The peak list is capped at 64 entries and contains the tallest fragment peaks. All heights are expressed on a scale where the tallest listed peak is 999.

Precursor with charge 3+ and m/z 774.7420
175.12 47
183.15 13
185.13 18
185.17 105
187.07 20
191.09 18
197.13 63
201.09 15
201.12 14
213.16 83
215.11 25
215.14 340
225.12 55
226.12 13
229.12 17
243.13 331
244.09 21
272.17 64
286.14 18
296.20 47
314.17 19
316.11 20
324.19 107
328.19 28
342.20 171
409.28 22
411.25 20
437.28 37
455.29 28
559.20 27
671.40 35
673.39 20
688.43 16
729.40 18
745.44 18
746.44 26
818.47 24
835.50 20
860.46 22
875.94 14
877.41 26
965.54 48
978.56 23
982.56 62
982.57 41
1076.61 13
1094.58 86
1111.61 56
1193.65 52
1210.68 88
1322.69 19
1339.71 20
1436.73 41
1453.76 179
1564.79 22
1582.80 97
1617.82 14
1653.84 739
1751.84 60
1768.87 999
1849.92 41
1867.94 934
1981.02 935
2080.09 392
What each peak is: y1 175.12; y2 272.17; y5 688.43; y6 835.50; y7 982.57; y8 1111.61; y9 1210.68; y10 1339.71; y11 1453.76; y12 1582.80; y13 1653.84; y14 1768.87; y15 1867.94; y16 1981.02; y17 2080.09; b2 243.13; b3 342.20; b4 455.29; y3-NH3 411.25; y5-NH3 671.40; y6-NH3 818.47; y7-NH3 965.54; y8-NH3 1094.58; y9-NH3 1193.65; y10-NH3 1322.69; y11-NH3 1436.73; y12-H2O 1564.79; y14-NH3 1751.84; y14-H2O++ 875.94; y15-H2O 1849.92; b2-H2O 225.12; b3-H2O 324.19; b4-H2O 437.28; a2 215.14; internal-LV-CO 185.17; internal-DA 187.07; internal-AE 201.09; internal-EV-CO 201.12; internal-LV 213.16; internal-EV 229.12; internal-EN 244.09; internal-VDA 286.14; internal-DAE 316.11; internal-LVD 328.19
Candidate peptides:
1) ELVLVDAENEVEFFFLRPR	0.99
Mods: none
Precursor mass error: -0.6 ppm
Matched intensity: 93%
Cleavages seen: 15 of 18
Residues the ladder does not order: E1-L2, F15-R17

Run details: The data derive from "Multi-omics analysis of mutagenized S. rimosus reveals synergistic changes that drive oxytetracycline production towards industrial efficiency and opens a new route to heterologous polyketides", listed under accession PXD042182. The biological source of the sample is Streptomyces rimosus subsp. rimosus. The peptides come from proteins digested with trypsin. Instrument | Q Exactive HF. Peaks come from MaxQuant's processed lists, in which most multiply charged fragments are given as 1+.